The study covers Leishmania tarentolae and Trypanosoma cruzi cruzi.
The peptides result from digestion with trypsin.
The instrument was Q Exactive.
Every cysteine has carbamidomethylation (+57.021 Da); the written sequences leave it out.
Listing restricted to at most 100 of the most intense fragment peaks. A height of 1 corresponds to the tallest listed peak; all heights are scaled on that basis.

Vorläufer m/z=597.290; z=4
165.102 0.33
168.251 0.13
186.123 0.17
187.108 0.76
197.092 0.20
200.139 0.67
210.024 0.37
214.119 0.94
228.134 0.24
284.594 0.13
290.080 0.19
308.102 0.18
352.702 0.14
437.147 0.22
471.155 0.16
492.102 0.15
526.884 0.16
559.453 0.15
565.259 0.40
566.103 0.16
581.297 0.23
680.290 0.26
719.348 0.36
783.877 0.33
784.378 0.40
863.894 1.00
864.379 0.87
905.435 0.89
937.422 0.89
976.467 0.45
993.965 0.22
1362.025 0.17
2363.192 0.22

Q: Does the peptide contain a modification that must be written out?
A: No modification to report.

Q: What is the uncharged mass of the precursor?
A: Applying (m/z − 1.00728) × 4 yields 2385.131 Da.

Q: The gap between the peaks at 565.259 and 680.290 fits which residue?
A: The gap equals 115.031 and corresponds to aspartate (D), which has a residue mass of 115.027.

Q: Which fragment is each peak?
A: 565.259 (y4) | 680.290 (y5 +D) | 905.435 (y7 +PK) | 976.467 (y8 +A) | 581.297 (y10++ +GK) | 719.348 (y12++ +FE) | 783.877 (y13++ +E) | 863.894 (y14++ +C) | 937.422 (y15++ +F) | 993.965 (y16++ +I) | 187.108 (b2 +SV) | 186.123 (int. GK) | 200.139 (int. KA) | 214.119 (int. VN) | 228.134 (int. NI) | 290.080 (int. CE) | 437.147 (int. FCE) | 784.378 (y13++ M+1)

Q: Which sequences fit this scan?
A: SVVNIFCEFEGKAPKDQMMR
Estimated confidence: 99%

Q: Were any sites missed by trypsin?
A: The sequence shows 2: after K12 and K15.

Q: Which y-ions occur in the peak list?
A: y4, y5, y7, y8, y10, y12, y13, y14, y15 and y16.

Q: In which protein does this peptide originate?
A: Putative 2-oxoglutarate dehydrogenase subunit (C3747_9g293, A0A2V2XGN7, Trypanosoma cruzi), residues 298 to 317 (other genes whose proteins hold it: 2).

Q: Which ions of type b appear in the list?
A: b2.